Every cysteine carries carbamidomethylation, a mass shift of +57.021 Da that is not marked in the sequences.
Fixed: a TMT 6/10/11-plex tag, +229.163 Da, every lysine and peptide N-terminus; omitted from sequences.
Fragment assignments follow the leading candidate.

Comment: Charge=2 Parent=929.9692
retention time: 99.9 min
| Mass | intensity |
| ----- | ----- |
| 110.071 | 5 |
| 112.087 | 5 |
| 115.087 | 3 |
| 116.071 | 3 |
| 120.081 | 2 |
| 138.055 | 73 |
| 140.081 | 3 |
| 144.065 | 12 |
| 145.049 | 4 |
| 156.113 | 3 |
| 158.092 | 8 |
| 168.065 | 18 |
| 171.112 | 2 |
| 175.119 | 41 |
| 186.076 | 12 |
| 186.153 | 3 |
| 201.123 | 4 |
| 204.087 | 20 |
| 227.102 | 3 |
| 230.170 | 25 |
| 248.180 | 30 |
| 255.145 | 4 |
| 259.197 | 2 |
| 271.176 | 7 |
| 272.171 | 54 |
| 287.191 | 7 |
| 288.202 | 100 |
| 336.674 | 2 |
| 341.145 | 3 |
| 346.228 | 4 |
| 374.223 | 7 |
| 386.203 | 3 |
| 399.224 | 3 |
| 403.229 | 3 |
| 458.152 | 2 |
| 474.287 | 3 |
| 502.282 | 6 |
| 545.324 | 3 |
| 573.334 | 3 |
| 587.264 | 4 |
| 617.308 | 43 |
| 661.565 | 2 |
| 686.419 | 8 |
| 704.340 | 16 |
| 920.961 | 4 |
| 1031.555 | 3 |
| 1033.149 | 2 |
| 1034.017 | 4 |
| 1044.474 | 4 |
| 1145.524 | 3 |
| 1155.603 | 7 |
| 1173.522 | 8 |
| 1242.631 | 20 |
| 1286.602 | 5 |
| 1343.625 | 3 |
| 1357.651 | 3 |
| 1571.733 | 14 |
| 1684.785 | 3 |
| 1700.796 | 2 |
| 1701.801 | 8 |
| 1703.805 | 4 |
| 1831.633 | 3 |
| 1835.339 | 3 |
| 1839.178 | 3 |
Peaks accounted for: 175.119 [y1], 288.202 [y2], 403.229 [y3], 573.334 [y5], 686.419 [y6], 1155.603 [y10], 1242.631 [y11], 1357.651 [y12], 287.191 [b1], 374.223 [b2], 502.282 [b3], 617.308 [b4], 704.340 [b5], 1044.474 [b8], 1173.522 [b9], 1286.602 [b10], 1343.625 [b11], 1571.733 [b13], 158.092 [y1-17], 271.176 [y2-17], 386.203 [y3-17], 259.197 [a1], 346.228 [a2], 474.287 [a3], 1145.524 [a9], 920.961 [precursor-18^2], 171.112 [int LG], 227.102 [int PE], 341.145 [int PEN], 399.224 [int LGLD], 112.087 [R-17 immonium], 230.170 [whole tag]
Sequence: GSQDSPENELGLDLR
Conf.: 99%
PTMs: only the fixed ones
Formula: C74[13C]4H128N21[15N]O30
Share of listed intensity explained: 55%
Organism: Mus musculus
Stretches of unproven order: P6-N8

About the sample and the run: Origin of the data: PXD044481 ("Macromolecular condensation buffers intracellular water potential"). The sample was taken from Mus musculus. Experimental condition: material: primary lung fibroblasts; tmt channels: control, hypoosmotic, hyperosmotic, low temperature, high temperature (duplicates) mixed in one run. Enzyme used for proteolysis: trypsin. Setup: Q Exactive, HCD.